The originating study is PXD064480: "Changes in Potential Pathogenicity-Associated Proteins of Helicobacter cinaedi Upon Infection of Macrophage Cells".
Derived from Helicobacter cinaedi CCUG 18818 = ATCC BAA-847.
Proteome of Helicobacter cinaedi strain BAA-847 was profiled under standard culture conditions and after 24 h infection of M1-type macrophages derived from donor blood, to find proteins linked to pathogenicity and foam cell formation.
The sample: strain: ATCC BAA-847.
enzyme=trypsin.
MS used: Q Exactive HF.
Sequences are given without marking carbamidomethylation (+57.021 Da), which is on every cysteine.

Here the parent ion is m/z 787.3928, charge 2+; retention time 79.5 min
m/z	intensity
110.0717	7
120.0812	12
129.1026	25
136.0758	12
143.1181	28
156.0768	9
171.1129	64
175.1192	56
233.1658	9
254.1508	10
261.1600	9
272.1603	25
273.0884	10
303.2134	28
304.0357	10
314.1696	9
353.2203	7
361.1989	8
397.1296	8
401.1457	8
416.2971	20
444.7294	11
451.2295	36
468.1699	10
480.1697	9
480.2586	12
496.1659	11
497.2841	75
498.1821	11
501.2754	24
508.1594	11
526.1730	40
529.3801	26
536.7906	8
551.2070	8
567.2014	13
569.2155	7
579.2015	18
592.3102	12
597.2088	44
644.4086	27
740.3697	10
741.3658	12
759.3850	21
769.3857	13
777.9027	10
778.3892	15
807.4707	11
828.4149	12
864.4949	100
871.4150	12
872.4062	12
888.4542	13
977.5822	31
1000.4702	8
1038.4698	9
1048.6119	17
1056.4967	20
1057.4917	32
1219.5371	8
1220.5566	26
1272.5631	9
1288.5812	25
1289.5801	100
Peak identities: [(110.0717, "H immonium"), (120.0812, "F immonium"), (156.0768, "y1"), (233.1658, "a2"), (261.1600, "b2"), (451.2295, "y4"), (778.3892, "precursor-H2O++"), (1038.4698, "y9")]
Top candidate: FIFKDCIAQPPTH - 90%
Modifications: only the fixed ones
Theoretical neutral mass: 1572.7759 Da
Mass error: -3.1 ppm
Intensity explained: 8%
Cleavages seen: 4 of 12
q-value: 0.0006
Protein's organism: Helicobacter cinaedi
Neutral mass: 1572.771 Da
Residues the ladder does not order: F1-I2, F3-K4, D5-Q9, P10-T12